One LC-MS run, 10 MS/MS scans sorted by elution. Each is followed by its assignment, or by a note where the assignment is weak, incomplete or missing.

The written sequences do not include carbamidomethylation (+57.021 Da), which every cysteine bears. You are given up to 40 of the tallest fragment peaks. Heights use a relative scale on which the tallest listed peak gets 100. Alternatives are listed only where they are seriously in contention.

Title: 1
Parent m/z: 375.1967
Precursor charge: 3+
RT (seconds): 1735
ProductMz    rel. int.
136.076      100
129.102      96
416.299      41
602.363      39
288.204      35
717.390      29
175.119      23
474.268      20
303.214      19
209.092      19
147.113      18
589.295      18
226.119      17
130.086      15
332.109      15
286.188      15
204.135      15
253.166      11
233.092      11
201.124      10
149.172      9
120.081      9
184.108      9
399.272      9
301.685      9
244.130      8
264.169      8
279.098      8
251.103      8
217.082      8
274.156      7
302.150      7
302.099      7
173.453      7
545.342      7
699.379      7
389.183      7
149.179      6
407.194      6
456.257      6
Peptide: DKYN[Deamidated]GEIRK (secure)
Annotation: y1-18 at 129.102; y1-17 at 130.086; Imm-Y at 136.076; y1 at 147.113; b2-18 at 226.119; b2 at 244.130; internal YN[Deamidated]-28 at 251.103; y4-18^2 at 264.169; internal YN[Deamidated] at 279.098; y2-17 at 286.188; y5^2 at 301.685; internal N[Deamidated]GE at 302.099; y2 at 303.214; b3-18 at 389.183; y3-17 at 399.272; b3 at 407.194; y3 at 416.299; internal GEIR at 456.257; y4 at 545.342; y5 at 602.363; y6-18 at 699.379; y6 at 717.390

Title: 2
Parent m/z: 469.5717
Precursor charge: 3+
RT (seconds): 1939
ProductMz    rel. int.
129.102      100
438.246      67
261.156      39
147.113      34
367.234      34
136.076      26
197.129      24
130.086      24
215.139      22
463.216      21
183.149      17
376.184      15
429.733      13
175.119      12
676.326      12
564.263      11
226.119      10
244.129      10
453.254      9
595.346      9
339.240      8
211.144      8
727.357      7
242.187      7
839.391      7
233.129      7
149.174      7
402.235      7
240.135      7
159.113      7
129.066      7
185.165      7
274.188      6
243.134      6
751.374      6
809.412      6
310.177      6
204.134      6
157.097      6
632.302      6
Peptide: EIIKEETTSN[Deamidated]NK (probable); else EIIKEETTSNN[Deamidated]K (outside chance)
The peaks do not settle the modification site.
Annotation (best match): y1-18 at 129.102; y1-17 at 130.086; y1 at 147.113; a2 at 215.139; b2 at 243.134; y2-17 at 244.129; y2 at 261.156; y3 at 376.184; y4 at 463.216; y5 at 564.263; b5-18 at 595.346

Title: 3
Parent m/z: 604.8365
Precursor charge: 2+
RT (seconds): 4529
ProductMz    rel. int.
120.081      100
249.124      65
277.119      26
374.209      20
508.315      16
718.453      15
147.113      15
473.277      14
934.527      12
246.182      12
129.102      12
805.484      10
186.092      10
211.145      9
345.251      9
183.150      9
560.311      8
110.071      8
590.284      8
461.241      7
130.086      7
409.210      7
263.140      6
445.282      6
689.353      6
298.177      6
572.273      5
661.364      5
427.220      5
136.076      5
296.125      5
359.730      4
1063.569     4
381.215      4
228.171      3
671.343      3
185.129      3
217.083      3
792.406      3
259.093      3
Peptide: DELHAGILNVK (uncertain)
Annotation: Imm-H at 110.071; y1-18 at 129.102; y1-17 at 130.086; y1 at 147.113; a2 at 217.083; y2-18 at 228.171; y2 at 246.182

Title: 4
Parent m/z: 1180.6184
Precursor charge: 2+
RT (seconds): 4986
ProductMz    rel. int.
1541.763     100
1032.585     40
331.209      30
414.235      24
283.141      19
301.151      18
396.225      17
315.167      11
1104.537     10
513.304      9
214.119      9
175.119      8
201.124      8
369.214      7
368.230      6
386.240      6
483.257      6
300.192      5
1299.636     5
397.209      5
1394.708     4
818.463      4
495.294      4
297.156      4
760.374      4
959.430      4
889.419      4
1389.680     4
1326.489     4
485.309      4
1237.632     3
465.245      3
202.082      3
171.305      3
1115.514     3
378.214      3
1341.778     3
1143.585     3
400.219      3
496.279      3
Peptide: GSGVISVDGKM[Oxidation]VDNPIIMRAQR as its M+1 isotope (outside chance); else GSGVISVDGKMVDNPIIM[Oxidation]RAQR as its M+1 isotope (outside chance)
The peaks do not settle the modification site.
Annotation (best match): y1 at 175.119; b3 at 202.082; b4-18 at 283.141; internal VIS at 300.192; b4 at 301.151; a5 at 386.240; b5-18 at 396.225; internal VDGK at 400.219; b5 at 414.235; b6-18 at 483.257

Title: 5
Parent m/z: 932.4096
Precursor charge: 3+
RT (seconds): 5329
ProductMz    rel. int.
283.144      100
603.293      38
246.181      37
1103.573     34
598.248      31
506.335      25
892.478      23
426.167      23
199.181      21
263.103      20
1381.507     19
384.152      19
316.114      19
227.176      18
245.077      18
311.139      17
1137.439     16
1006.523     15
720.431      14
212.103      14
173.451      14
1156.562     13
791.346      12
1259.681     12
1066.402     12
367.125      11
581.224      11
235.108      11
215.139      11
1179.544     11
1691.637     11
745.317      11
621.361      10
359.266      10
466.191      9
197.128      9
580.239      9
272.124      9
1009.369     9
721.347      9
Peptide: YFDEACDFRDGNSNPNGDVDFIVK as its M+1 isotope (probable)
Annotation: internal NP at 212.103; internal FD-28 at 235.108; internal DE at 245.077; y2 at 246.181; internal FD at 263.103; internal GDV at 272.124; a2 at 283.144; b2 at 311.139; internal DEA at 316.114; y3 at 359.266; internal PNGD at 384.152; b3 at 426.167; y4 at 506.335; internal PNGDVD at 598.248; y5 at 621.361; y6 at 720.431; y8 at 892.478; y9 at 1006.523; y10 at 1103.573; b14 at 1691.637

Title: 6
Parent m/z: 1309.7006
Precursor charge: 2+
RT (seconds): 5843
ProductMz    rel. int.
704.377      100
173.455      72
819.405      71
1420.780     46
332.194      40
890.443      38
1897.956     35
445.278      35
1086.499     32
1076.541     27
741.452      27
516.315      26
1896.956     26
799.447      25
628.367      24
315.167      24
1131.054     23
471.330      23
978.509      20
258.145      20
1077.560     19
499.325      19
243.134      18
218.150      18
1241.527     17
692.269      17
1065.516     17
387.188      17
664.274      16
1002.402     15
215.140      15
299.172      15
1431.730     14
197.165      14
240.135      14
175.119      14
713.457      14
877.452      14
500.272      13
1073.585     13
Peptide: KLSGIEISTGSLGQGLSVAN[Deamidated]GMALNAK as its M+1 isotope (probable)
Annotation: internal IE-28 at 215.140; y2 at 218.150; internal LSG-18 at 240.135; internal IE at 243.134; internal LSG at 258.145; internal LGQ at 299.172; y3-17 at 315.167; y3 at 332.194; internal SGIE at 387.188; y4 at 445.278; a5 at 471.330; b5 at 499.325; y5 at 516.315; b6 at 628.367; y7 at 704.377; a7 at 713.457; b7 at 741.452; y8 at 819.405; y9 at 890.443; b11 at 1073.585; y11 at 1076.541; y15 at 1431.730

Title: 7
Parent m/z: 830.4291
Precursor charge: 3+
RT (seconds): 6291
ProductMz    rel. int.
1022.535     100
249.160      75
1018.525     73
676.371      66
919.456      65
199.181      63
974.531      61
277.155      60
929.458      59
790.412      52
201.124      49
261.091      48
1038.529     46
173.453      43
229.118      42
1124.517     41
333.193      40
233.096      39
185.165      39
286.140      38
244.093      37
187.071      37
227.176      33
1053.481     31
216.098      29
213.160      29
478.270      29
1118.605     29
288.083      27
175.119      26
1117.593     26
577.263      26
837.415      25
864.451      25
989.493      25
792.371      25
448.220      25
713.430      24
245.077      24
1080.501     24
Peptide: ILDESVSNAIAAGEVVENPTSMIK as its M+2 isotope (probable)
Annotation: a2 at 199.181; b2 at 227.176; internal GEV at 286.140; y4 at 478.270; y6 at 676.371; y7 at 790.412; y8 at 919.456; b9 at 929.458; y9 at 1018.525; y10 at 1117.593; y10 13C at 1118.605

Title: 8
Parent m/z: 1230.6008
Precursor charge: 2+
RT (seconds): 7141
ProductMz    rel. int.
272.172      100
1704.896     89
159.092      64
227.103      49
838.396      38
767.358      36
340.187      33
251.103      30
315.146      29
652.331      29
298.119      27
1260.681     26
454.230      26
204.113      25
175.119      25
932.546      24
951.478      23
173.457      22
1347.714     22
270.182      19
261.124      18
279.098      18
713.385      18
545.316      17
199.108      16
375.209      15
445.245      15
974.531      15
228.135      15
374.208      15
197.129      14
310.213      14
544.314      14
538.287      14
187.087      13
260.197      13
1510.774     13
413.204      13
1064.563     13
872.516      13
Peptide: DYAPELNFYSPVIIAN[Deamidated]NDYLK (probable); else DYAPELNFYSPVIIANN[Deamidated]DYLK (outside chance)
The peaks do not settle the modification site.
Annotation (best match): a2 at 251.103; y2 at 260.197; b2 at 279.098; internal PVI at 310.213; internal PEL at 340.187; internal PELN at 454.230; y4 at 538.287; y5 at 652.331; y6 at 767.358; y7 at 838.396; y8 at 951.478; y9 at 1064.563; y11 at 1260.681; y12 at 1347.714; y13 at 1510.774

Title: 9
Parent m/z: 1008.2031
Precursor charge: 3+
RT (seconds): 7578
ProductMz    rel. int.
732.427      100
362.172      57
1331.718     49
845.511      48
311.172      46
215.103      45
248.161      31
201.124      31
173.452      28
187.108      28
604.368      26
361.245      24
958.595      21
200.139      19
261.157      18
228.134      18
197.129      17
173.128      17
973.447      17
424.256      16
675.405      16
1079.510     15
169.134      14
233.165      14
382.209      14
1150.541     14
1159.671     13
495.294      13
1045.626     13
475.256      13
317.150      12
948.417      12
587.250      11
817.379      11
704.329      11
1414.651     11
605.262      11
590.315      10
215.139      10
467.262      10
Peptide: DVFIGSDTM[Oxidation]LVAPVNIGDNSLIGAGSVITK as its M+3 isotope (favoured); else DVFIGSDTMLVAP[Oxidation]VNIGDNSLIGAGSVITK as its M+3 isotope (outside chance)
The peaks do not settle the modification site.
Annotation (best match): internal PV-28 at 169.134; internal SL-28 at 173.128; a2 at 187.108; internal PV at 197.129; internal NI-28 at 200.139; internal SL at 201.124; b2 at 215.103; internal IT at 215.139; internal NI at 228.134; y2 at 248.161; internal PVN at 311.172; y3 at 361.245; b3 at 362.172; internal APVN at 382.209; internal PVNI at 424.256; b4 at 475.256; y6 at 604.368; y7 at 675.405; y8 at 732.427; b8-18 at 817.379; y9 at 845.511; y10 at 958.595; y11 at 1045.626; y12 at 1159.671; y14 at 1331.718

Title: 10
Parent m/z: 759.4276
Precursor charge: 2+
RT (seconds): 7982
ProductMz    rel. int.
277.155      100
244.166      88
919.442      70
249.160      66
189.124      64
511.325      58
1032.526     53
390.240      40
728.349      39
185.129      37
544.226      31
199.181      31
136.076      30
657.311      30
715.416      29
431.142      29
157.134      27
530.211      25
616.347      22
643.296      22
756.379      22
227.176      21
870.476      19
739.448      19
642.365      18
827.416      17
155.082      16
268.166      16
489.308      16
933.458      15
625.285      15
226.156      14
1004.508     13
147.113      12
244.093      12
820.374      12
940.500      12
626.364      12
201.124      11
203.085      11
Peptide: YLIVN[Deamidated]AEDILAIIG (probable)
Annotation: Imm-Y at 136.076; y2 at 189.124; a2 at 249.160; b2 at 277.155; b3 at 390.240; internal N[Deamidated]AED at 431.142; b4 at 489.308; b8 at 919.442; b9 at 1032.526

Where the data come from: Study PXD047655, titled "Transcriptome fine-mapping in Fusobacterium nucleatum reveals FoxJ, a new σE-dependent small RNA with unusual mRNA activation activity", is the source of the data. The origin of the sample is Fusobacterium nucleatum subsp. nucleatum ATCC 23726. Sample details: strain: ATCC 23726; material: cells; genome: NZ_CP028109.1. Proteins were subjected to digestion with trypsin. Instrument used: Orbitrap Fusion. Fragmentation used: HCD.